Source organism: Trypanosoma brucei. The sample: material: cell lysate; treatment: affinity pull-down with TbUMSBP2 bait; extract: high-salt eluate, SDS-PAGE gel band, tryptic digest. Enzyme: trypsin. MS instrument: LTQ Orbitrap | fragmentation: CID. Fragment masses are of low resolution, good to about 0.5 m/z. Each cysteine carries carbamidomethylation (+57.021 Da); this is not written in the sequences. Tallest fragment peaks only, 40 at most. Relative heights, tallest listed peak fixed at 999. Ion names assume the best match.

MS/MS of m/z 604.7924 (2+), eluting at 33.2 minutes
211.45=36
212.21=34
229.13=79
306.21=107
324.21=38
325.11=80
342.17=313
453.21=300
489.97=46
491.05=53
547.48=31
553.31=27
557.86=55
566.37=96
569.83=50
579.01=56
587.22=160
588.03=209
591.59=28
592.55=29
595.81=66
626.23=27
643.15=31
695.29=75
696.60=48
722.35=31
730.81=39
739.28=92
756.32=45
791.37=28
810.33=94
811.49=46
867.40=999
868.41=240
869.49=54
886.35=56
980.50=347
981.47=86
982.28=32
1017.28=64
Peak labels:
- 306.21: y2 +MR
- 453.21: y3 +F
- 566.37: y4 +L
- 695.29: y5 +E
- 810.33: y6 +D
- 867.40: y7 +G
- 980.50: y8 +L
- 229.13: b2 +NN
- 342.17: b3 +L
- 643.15: b6 +GDE
- 756.32: b7 +L
- 324.21: b3-H2O
- 325.11: b3-NH3
- 626.23: b6-NH3
- 739.28: b7-NH3
- 886.35: b8-NH3
- 595.81: prec-H2O^2
- 811.49: y6+i
- 868.41: y7+i
- 981.47: y8+i
Best hit: NNLGDELFMR, probability 99%
Modifications: none
Molecular formula: C51H81N15O17S
Precursor error: +3.9 ppm
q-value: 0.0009
Protein: RNA helicase (Tb05.45E22.770, Q57Z07)
Residues: 519-528
Observed mass: 1207.570 Da